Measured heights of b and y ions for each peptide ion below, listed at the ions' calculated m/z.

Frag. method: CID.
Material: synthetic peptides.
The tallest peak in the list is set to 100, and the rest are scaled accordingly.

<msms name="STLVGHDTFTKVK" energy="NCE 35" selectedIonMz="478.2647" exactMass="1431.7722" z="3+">
<ions>
<p Mz="147.113" y="1" annotation="y1"/>
<p Mz="187.642" y="1" annotation="y3^2"/>
<p Mz="189.087" y="14" annotation="b2"/>
<p Mz="238.166" y="1" annotation="y4^2"/>
<p Mz="246.181" y="1" annotation="y2"/>
<p Mz="298.164" y="1" annotation="b6^2"/>
<p Mz="302.171" y="4" annotation="b3"/>
<p Mz="311.700" y="2" annotation="y5^2"/>
<p Mz="355.677" y="1" annotation="b7^2"/>
<p Mz="362.224" y="6" annotation="y6^2"/>
<p Mz="374.276" y="1" annotation="y3"/>
<p Mz="401.239" y="4" annotation="b4"/>
<p Mz="406.201" y="1" annotation="b8^2"/>
<p Mz="419.737" y="2" annotation="y7^2"/>
<p Mz="458.261" y="3" annotation="b5"/>
<p Mz="475.324" y="1" annotation="y4"/>
<p Mz="488.267" y="2" annotation="y8^2"/>
<p Mz="516.777" y="22" annotation="y9^2"/>
<p Mz="530.259" y="1" annotation="b10^2"/>
<p Mz="566.311" y="39" annotation="y10^2"/>
<p Mz="594.306" y="1" annotation="b11^2"/>
<p Mz="595.320" y="1" annotation="b6"/>
<p Mz="622.854" y="100" annotation="y11^2"/>
<p Mz="643.841" y="2" annotation="b12^2"/>
<p Mz="673.377" y="5" annotation="y12^2"/>
<p Mz="710.347" y="2" annotation="b7"/>
<p Mz="723.440" y="2" annotation="y6"/>
<p Mz="811.394" y="1" annotation="b8"/>
<p Mz="838.467" y="1" annotation="y7"/>
<p Mz="958.463" y="1" annotation="b9"/>
<p Mz="1032.547" y="1" annotation="y9"/>
</ions>
</msms>

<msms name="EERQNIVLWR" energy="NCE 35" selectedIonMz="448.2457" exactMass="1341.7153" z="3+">
<ions>
<p Mz="175.119" y="1" annotation="y1"/>
<p Mz="237.645" y="5" annotation="y3^2"/>
<p Mz="259.092" y="1" annotation="b2"/>
<p Mz="272.130" y="1" annotation="b4^2"/>
<p Mz="287.179" y="15" annotation="y4^2"/>
<p Mz="329.151" y="2" annotation="b5^2"/>
<p Mz="343.721" y="2" annotation="y5^2"/>
<p Mz="361.198" y="14" annotation="y2"/>
<p Mz="385.693" y="41" annotation="b6^2"/>
<p Mz="400.742" y="1" annotation="y6^2"/>
<p Mz="415.194" y="1" annotation="b3"/>
<p Mz="435.227" y="20" annotation="b7^2"/>
<p Mz="474.282" y="70" annotation="y3"/>
<p Mz="491.769" y="3" annotation="b8^2"/>
<p Mz="542.822" y="3" annotation="y8^2"/>
<p Mz="543.252" y="3" annotation="b4"/>
<p Mz="573.351" y="100" annotation="y4"/>
<p Mz="607.344" y="1" annotation="y9^2"/>
<p Mz="657.295" y="3" annotation="b5"/>
<p Mz="686.435" y="2" annotation="y5"/>
<p Mz="770.379" y="4" annotation="b6"/>
<p Mz="800.478" y="1" annotation="y6"/>
<p Mz="869.448" y="1" annotation="b7"/>
<p Mz="982.532" y="1" annotation="b8"/>
</ions>
</msms>

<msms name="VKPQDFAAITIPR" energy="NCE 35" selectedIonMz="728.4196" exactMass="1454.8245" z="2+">
<ions>
<p Mz="228.171" y="2" annotation="b2"/>
<p Mz="272.172" y="3" annotation="y2"/>
<p Mz="325.223" y="1" annotation="b3"/>
<p Mz="358.192" y="1" annotation="b6^2"/>
<p Mz="371.235" y="1" annotation="y7^2"/>
<p Mz="385.256" y="2" annotation="y3"/>
<p Mz="429.229" y="1" annotation="b8^2"/>
<p Mz="444.769" y="1" annotation="y8^2"/>
<p Mz="453.282" y="1" annotation="b4"/>
<p Mz="486.303" y="6" annotation="y4"/>
<p Mz="502.282" y="1" annotation="y9^2"/>
<p Mz="566.311" y="1" annotation="y10^2"/>
<p Mz="568.309" y="2" annotation="b5"/>
<p Mz="599.388" y="4" annotation="y5"/>
<p Mz="614.838" y="100" annotation="y11^2"/>
<p Mz="641.364" y="2" annotation="b12^2"/>
<p Mz="670.425" y="5" annotation="y6"/>
<p Mz="678.885" y="6" annotation="y12^2"/>
<p Mz="715.377" y="1" annotation="b6"/>
<p Mz="741.462" y="5" annotation="y7"/>
<p Mz="786.414" y="1" annotation="b7"/>
<p Mz="857.452" y="1" annotation="b8"/>
<p Mz="888.530" y="8" annotation="y8"/>
<p Mz="970.536" y="2" annotation="b9"/>
<p Mz="1003.557" y="9" annotation="y9"/>
<p Mz="1071.583" y="1" annotation="b10"/>
<p Mz="1131.616" y="1" annotation="y10"/>
<p Mz="1184.667" y="2" annotation="b11"/>
<p Mz="1228.668" y="30" annotation="y11"/>
<p Mz="1281.720" y="1" annotation="b12"/>
<p Mz="1356.763" y="1" annotation="y12"/>
</ions>
</msms>

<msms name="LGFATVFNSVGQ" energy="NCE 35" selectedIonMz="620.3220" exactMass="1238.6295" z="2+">
<ions>
<p Mz="204.098" y="6" annotation="y2"/>
<p Mz="303.166" y="5" annotation="y3"/>
<p Mz="318.181" y="3" annotation="b3"/>
<p Mz="389.218" y="15" annotation="b4"/>
<p Mz="390.198" y="33" annotation="y4"/>
<p Mz="490.266" y="20" annotation="b5"/>
<p Mz="504.241" y="31" annotation="y5"/>
<p Mz="589.334" y="100" annotation="b6"/>
<p Mz="651.310" y="55" annotation="y6"/>
<p Mz="736.403" y="44" annotation="b7"/>
<p Mz="750.378" y="11" annotation="y7"/>
<p Mz="850.446" y="17" annotation="b8"/>
<p Mz="851.426" y="21" annotation="y8"/>
<p Mz="922.463" y="2" annotation="y9"/>
<p Mz="937.478" y="9" annotation="b9"/>
<p Mz="1036.546" y="44" annotation="b10"/>
<p Mz="1069.531" y="1" annotation="y10"/>
<p Mz="1093.568" y="26" annotation="b11"/>
<p Mz="1126.553" y="2" annotation="y11"/>
</ions>
</msms>

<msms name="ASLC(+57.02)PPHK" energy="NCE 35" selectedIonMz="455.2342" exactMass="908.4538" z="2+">
<ions>
<p Mz="147.113" y="7" annotation="y1"/>
<p Mz="159.076" y="6" annotation="b2"/>
<p Mz="272.160" y="9" annotation="b3"/>
<p Mz="284.172" y="4" annotation="y2"/>
<p Mz="319.658" y="8" annotation="y5^2"/>
<p Mz="376.200" y="70" annotation="y6^2"/>
<p Mz="381.224" y="9" annotation="y3"/>
<p Mz="382.181" y="5" annotation="b7^2"/>
<p Mz="419.716" y="50" annotation="y7^2"/>
<p Mz="432.191" y="49" annotation="b4"/>
<p Mz="478.277" y="100" annotation="y4"/>
<p Mz="529.244" y="11" annotation="b5"/>
<p Mz="626.297" y="1" annotation="b6"/>
<p Mz="638.308" y="67" annotation="y5"/>
<p Mz="751.392" y="30" annotation="y6"/>
<p Mz="763.356" y="16" annotation="b7"/>
<p Mz="838.424" y="4" annotation="y7"/>
</ions>
</msms>

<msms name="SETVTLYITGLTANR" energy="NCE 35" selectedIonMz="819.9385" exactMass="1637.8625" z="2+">
<ions>
<p Mz="289.162" y="5" annotation="y2"/>
<p Mz="318.130" y="2" annotation="b3"/>
<p Mz="360.199" y="14" annotation="y3"/>
<p Mz="417.198" y="3" annotation="b4"/>
<p Mz="423.246" y="1" annotation="y8^2"/>
<p Mz="461.247" y="46" annotation="y4"/>
<p Mz="518.246" y="2" annotation="b5"/>
<p Mz="561.319" y="1" annotation="y10^2"/>
<p Mz="574.331" y="21" annotation="y5"/>
<p Mz="611.843" y="1" annotation="y11^2"/>
<p Mz="631.330" y="100" annotation="b6"/>
<p Mz="631.352" y="100" annotation="y6"/>
<p Mz="661.377" y="1" annotation="y12^2"/>
<p Mz="711.901" y="3" annotation="y13^2"/>
<p Mz="732.400" y="54" annotation="y7"/>
<p Mz="776.422" y="21" annotation="y14^2"/>
<p Mz="794.393" y="11" annotation="b7"/>
<p Mz="845.484" y="43" annotation="y8"/>
<p Mz="907.477" y="13" annotation="b8"/>
<p Mz="1008.525" y="99" annotation="b9"/>
<p Mz="1008.547" y="99" annotation="y9"/>
<p Mz="1065.546" y="7" annotation="b10"/>
<p Mz="1121.631" y="14" annotation="y10"/>
<p Mz="1178.630" y="18" annotation="b11"/>
<p Mz="1222.679" y="21" annotation="y11"/>
<p Mz="1279.678" y="13" annotation="b12"/>
<p Mz="1321.747" y="2" annotation="y12"/>
<p Mz="1350.715" y="2" annotation="b13"/>
<p Mz="1422.795" y="2" annotation="y13"/>
<p Mz="1464.758" y="2" annotation="b14"/>
<p Mz="1551.838" y="1" annotation="y14"/>
</ions>
</msms>

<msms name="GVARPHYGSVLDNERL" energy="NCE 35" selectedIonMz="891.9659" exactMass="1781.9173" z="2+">
<ions>
<p Mz="288.203" y="5" annotation="y2"/>
<p Mz="384.235" y="9" annotation="b4"/>
<p Mz="417.246" y="1" annotation="y3"/>
<p Mz="463.236" y="3" annotation="b9^2"/>
<p Mz="473.254" y="3" annotation="y8^2"/>
<p Mz="481.288" y="1" annotation="b5"/>
<p Mz="531.289" y="63" annotation="y4"/>
<p Mz="569.312" y="2" annotation="b11^2"/>
<p Mz="618.347" y="5" annotation="b6"/>
<p Mz="626.825" y="4" annotation="b12^2"/>
<p Mz="646.315" y="6" annotation="y5"/>
<p Mz="651.826" y="5" annotation="y11^2"/>
<p Mz="683.847" y="3" annotation="b13^2"/>
<p Mz="700.352" y="10" annotation="y12^2"/>
<p Mz="748.368" y="7" annotation="b14^2"/>
<p Mz="759.400" y="14" annotation="y6"/>
<p Mz="778.402" y="8" annotation="y13^2"/>
<p Mz="781.410" y="4" annotation="b7"/>
<p Mz="826.419" y="29" annotation="b15^2"/>
<p Mz="838.432" y="5" annotation="b8"/>
<p Mz="858.468" y="4" annotation="y7"/>
<p Mz="925.464" y="2" annotation="b9"/>
<p Mz="945.500" y="2" annotation="y8"/>
<p Mz="1002.521" y="7" annotation="y9"/>
<p Mz="1024.532" y="4" annotation="b10"/>
<p Mz="1137.616" y="8" annotation="b11"/>
<p Mz="1165.585" y="10" annotation="y10"/>
<p Mz="1252.643" y="100" annotation="b12"/>
<p Mz="1302.644" y="2" annotation="y11"/>
<p Mz="1366.686" y="3" annotation="b13"/>
<p Mz="1399.696" y="33" annotation="y12"/>
<p Mz="1495.729" y="12" annotation="b14"/>
<p Mz="1555.798" y="1" annotation="y13"/>
</ions>
</msms>

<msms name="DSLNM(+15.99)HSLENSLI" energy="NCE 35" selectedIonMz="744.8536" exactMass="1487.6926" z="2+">
<ions>
<p Mz="203.066" y="1" annotation="b2"/>
<p Mz="245.186" y="4" annotation="y2"/>
<p Mz="316.150" y="1" annotation="b3"/>
<p Mz="332.218" y="3" annotation="y3"/>
<p Mz="401.163" y="1" annotation="b7^2"/>
<p Mz="430.193" y="2" annotation="b4"/>
<p Mz="446.261" y="4" annotation="y4"/>
<p Mz="456.743" y="1" annotation="y8^2"/>
<p Mz="522.227" y="8" annotation="b9^2"/>
<p Mz="530.261" y="1" annotation="y9^2"/>
<p Mz="575.304" y="4" annotation="y5"/>
<p Mz="577.229" y="3" annotation="b5"/>
<p Mz="579.248" y="11" annotation="b10^2"/>
<p Mz="587.282" y="4" annotation="y10^2"/>
<p Mz="622.764" y="76" annotation="b11^2"/>
<p Mz="643.824" y="5" annotation="y11^2"/>
<p Mz="679.306" y="100" annotation="b12^2"/>
<p Mz="687.340" y="11" annotation="y12^2"/>
<p Mz="688.388" y="12" annotation="y6"/>
<p Mz="714.288" y="5" annotation="b6"/>
<p Mz="775.420" y="1" annotation="y7"/>
<p Mz="801.320" y="4" annotation="b7"/>
<p Mz="912.479" y="3" annotation="y8"/>
<p Mz="914.404" y="14" annotation="b8"/>
<p Mz="1043.446" y="29" annotation="b9"/>
<p Mz="1059.514" y="2" annotation="y9"/>
<p Mz="1157.489" y="18" annotation="b10"/>
<p Mz="1173.557" y="3" annotation="y10"/>
<p Mz="1244.521" y="13" annotation="b11"/>
<p Mz="1286.641" y="1" annotation="y11"/>
<p Mz="1357.605" y="2" annotation="b12"/>
<p Mz="1373.673" y="1" annotation="y12"/>
</ions>
</msms>

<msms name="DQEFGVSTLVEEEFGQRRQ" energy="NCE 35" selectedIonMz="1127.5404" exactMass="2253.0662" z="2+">
<ions>
<p Mz="373.135" y="1" annotation="b3"/>
<p Mz="459.279" y="1" annotation="y3"/>
<p Mz="520.204" y="1" annotation="b4"/>
<p Mz="577.225" y="1" annotation="b5"/>
<p Mz="587.337" y="1" annotation="y4"/>
<p Mz="589.781" y="1" annotation="y9^2"/>
<p Mz="639.315" y="1" annotation="y10^2"/>
<p Mz="644.359" y="1" annotation="y5"/>
<p Mz="676.294" y="2" annotation="b6"/>
<p Mz="695.857" y="4" annotation="y11^2"/>
<p Mz="746.381" y="3" annotation="y12^2"/>
<p Mz="763.326" y="1" annotation="b7"/>
<p Mz="789.897" y="4" annotation="y13^2"/>
<p Mz="791.427" y="11" annotation="y6"/>
<p Mz="839.431" y="3" annotation="y14^2"/>
<p Mz="864.373" y="1" annotation="b8"/>
<p Mz="867.942" y="8" annotation="y15^2"/>
<p Mz="920.470" y="11" annotation="y7"/>
<p Mz="941.476" y="25" annotation="y16^2"/>
<p Mz="976.455" y="1" annotation="b17^2"/>
<p Mz="977.457" y="1" annotation="b9"/>
<p Mz="1005.998" y="22" annotation="y17^2"/>
<p Mz="1049.512" y="14" annotation="y8"/>
<p Mz="1054.506" y="26" annotation="b18^2"/>
<p Mz="1070.027" y="100" annotation="y18^2"/>
<p Mz="1076.526" y="2" annotation="b10"/>
<p Mz="1178.555" y="1" annotation="y9"/>
<p Mz="1205.568" y="1" annotation="b11"/>
<p Mz="1277.623" y="2" annotation="y10"/>
<p Mz="1334.611" y="1" annotation="b12"/>
<p Mz="1390.707" y="2" annotation="y11"/>
<p Mz="1463.654" y="1" annotation="b13"/>
<p Mz="1491.755" y="1" annotation="y12"/>
<p Mz="1578.787" y="1" annotation="y13"/>
<p Mz="1610.722" y="1" annotation="b14"/>
<p Mz="1667.744" y="1" annotation="b15"/>
<p Mz="1677.855" y="1" annotation="y14"/>
<p Mz="1734.877" y="1" annotation="y15"/>
<p Mz="1795.802" y="1" annotation="b16"/>
<p Mz="1881.945" y="1" annotation="y16"/>
<p Mz="1951.903" y="1" annotation="b17"/>
</ions>
</msms>

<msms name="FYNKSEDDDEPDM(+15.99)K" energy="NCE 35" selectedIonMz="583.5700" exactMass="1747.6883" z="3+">
<ions>
<p Mz="253.618" y="6" annotation="y4^2"/>
<p Mz="277.142" y="1" annotation="b4^2"/>
<p Mz="294.148" y="13" annotation="y2"/>
<p Mz="311.139" y="15" annotation="b2"/>
<p Mz="318.139" y="1" annotation="y5^2"/>
<p Mz="320.658" y="1" annotation="b5^2"/>
<p Mz="375.652" y="2" annotation="y6^2"/>
<p Mz="385.179" y="2" annotation="b6^2"/>
<p Mz="409.175" y="2" annotation="y3"/>
<p Mz="425.182" y="3" annotation="b3"/>
<p Mz="433.166" y="1" annotation="y7^2"/>
<p Mz="442.693" y="9" annotation="b7^2"/>
<p Mz="490.679" y="2" annotation="y8^2"/>
<p Mz="500.206" y="8" annotation="b8^2"/>
<p Mz="506.228" y="70" annotation="y4"/>
<p Mz="553.277" y="4" annotation="b4"/>
<p Mz="555.201" y="2" annotation="y9^2"/>
<p Mz="557.720" y="22" annotation="b9^2"/>
<p Mz="598.717" y="3" annotation="y10^2"/>
<p Mz="622.241" y="17" annotation="b10^2"/>
<p Mz="635.271" y="11" annotation="y5"/>
<p Mz="640.309" y="1" annotation="b5"/>
<p Mz="662.764" y="6" annotation="y11^2"/>
<p Mz="670.768" y="1" annotation="b11^2"/>
<p Mz="719.786" y="100" annotation="y12^2"/>
<p Mz="728.281" y="8" annotation="b12^2"/>
<p Mz="750.297" y="12" annotation="y6"/>
<p Mz="769.352" y="7" annotation="b6"/>
<p Mz="801.317" y="25" annotation="y13^2"/>
<p Mz="801.799" y="25" annotation="b13^2"/>
<p Mz="865.324" y="5" annotation="y7"/>
<p Mz="884.378" y="4" annotation="b7"/>
<p Mz="980.351" y="2" annotation="y8"/>
<p Mz="999.405" y="4" annotation="b8"/>
<p Mz="1109.394" y="1" annotation="y9"/>
<p Mz="1114.432" y="4" annotation="b9"/>
<p Mz="1196.426" y="1" annotation="y10"/>
<p Mz="1243.475" y="6" annotation="b10"/>
<p Mz="1438.564" y="1" annotation="y12"/>
<p Mz="1455.555" y="1" annotation="b12"/>
</ions>
</msms>